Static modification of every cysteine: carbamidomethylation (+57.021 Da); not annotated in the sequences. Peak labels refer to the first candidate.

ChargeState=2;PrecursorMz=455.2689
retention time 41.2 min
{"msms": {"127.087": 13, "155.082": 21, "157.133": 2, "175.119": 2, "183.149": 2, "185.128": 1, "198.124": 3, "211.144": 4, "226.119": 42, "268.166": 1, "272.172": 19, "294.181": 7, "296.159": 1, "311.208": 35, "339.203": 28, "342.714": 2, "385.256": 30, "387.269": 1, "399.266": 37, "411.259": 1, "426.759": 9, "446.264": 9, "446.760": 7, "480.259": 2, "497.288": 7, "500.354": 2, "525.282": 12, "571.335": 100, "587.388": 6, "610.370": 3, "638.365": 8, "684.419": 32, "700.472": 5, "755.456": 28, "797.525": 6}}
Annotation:
127.09  a2
155.08  b2
157.13  int AL-CO
175.12  y1
183.15  int LP-CO
185.13  int AL
198.12  a3
211.14  int LP
226.12  b3
272.17  y2
311.21  a4
339.20  b4
342.71  y5²⁺
385.26  y3
426.76  y7²⁺
446.26  p-H2O²⁺
446.76  p-NH3²⁺
497.29  a5
525.28  b5
571.34  y4
610.37  a6
638.37  b6
684.42  y5
755.46  y6
Possible peptides:
  GPALWLPR (99%)
Modified residues: none
Theoretical neutral mass: 908.5232 Da
Matched intensity: 86%
Cleavages seen: 7 of 7
Observed mass: 908.523 Da
Residues whose order the peaks leave open: none

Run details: Sample conditions: run type: standard. Fragmentation was done with HCD. Material: synthetic peptides.